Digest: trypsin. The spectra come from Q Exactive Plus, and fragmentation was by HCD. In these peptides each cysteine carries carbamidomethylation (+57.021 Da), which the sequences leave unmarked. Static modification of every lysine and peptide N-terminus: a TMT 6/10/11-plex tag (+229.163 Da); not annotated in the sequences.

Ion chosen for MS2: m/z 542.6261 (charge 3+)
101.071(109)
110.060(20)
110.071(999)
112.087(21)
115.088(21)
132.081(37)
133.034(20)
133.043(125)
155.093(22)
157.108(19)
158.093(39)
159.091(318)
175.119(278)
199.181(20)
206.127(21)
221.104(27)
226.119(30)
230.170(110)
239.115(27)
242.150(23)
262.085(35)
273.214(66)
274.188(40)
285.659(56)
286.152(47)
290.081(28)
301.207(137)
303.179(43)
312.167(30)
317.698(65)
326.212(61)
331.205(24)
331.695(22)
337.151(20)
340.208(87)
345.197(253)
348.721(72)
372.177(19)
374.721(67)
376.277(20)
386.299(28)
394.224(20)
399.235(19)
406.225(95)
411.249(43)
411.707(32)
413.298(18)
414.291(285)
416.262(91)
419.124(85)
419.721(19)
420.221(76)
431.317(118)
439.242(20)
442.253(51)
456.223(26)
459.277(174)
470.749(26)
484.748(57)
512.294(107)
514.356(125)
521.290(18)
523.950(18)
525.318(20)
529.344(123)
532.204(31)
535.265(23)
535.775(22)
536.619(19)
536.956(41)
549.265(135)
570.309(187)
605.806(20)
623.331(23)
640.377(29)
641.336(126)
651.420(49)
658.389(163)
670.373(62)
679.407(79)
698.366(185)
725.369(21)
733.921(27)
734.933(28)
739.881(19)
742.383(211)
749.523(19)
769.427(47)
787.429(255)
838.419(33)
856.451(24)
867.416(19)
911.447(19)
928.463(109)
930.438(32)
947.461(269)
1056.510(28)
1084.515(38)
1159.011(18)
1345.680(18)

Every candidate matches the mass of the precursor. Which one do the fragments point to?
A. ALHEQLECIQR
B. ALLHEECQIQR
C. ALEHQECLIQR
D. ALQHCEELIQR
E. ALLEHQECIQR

Option D: ALQHCEELIQR. Matching b and y ions: 6 for A, 6 for B, 9 for C, 16 for D and 6 for E.

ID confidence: firm
Identified fragments:
175.12 y1
303.18 y2
416.26 y3
529.34 y4
658.39 y5
787.43 y6
947.46 y7
1084.52 y8
301.21 b1
414.29 b2
679.41 b4
340.21 b4++
420.22 b5++
484.75 b6++
549.27 b7++
605.81 b8++
157.11 y1-H2O
158.09 y1-NH3
286.15 y2-NH3
399.24 y3-NH3
640.38 y5-H2O
769.43 y6-H2O
930.44 y7-NH3
525.32 b3-NH3
331.21 b4-H2O++
331.70 b4-NH3++
411.71 b5-NH3++
273.21 a1
386.30 a2
514.36 a3
536.62 precursor-H2O+++
536.96 precursor-NH3+++
242.15 int LQ
262.09 int CE-CO
290.08 int CE
372.18 int EEL
419.12 int CEE
532.20 int CEEL
101.07 imm(Q)
110.07 imm(H)
112.09 imm(R-NH3)
133.04 imm(C(cam))
230.17 intact tag